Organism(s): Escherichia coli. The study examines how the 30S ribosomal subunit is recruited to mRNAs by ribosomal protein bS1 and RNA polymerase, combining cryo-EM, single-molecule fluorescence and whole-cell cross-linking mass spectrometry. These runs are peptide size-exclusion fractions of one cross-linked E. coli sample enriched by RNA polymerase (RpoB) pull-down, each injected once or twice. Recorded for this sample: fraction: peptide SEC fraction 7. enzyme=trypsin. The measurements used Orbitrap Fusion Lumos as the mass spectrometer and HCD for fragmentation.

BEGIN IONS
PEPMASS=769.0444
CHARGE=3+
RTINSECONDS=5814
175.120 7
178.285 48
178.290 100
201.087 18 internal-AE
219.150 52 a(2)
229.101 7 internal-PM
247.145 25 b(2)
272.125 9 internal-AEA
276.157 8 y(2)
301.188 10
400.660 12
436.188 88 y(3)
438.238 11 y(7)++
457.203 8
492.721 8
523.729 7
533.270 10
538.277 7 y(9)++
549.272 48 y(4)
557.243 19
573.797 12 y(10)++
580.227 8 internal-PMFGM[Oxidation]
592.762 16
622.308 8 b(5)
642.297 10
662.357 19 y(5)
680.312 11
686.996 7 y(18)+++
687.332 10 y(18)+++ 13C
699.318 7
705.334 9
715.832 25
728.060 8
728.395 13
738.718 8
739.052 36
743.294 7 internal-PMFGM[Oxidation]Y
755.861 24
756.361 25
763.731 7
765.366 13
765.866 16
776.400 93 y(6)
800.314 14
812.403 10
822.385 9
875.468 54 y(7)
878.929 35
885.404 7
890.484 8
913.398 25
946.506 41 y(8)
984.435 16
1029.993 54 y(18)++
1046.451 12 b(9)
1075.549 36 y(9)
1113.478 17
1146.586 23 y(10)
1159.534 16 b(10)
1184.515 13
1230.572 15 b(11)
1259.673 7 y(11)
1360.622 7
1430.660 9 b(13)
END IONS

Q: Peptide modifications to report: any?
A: Yes, record oxidation on M7 and carbamidomethylation on C18.

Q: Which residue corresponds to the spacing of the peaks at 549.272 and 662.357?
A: Subtraction gives 113.085, which matches the residue mass of leucine or isoleucine (L/I) (113.084).

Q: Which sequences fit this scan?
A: FVPMFGM[Oxidation]YGLAEAVNLLC[Carbamidomethyl]EK - fairly high; else FVPM[Oxidation]FGMYGLAEAVNLLC[Carbamidomethyl]EK - very low
Localization is not certain.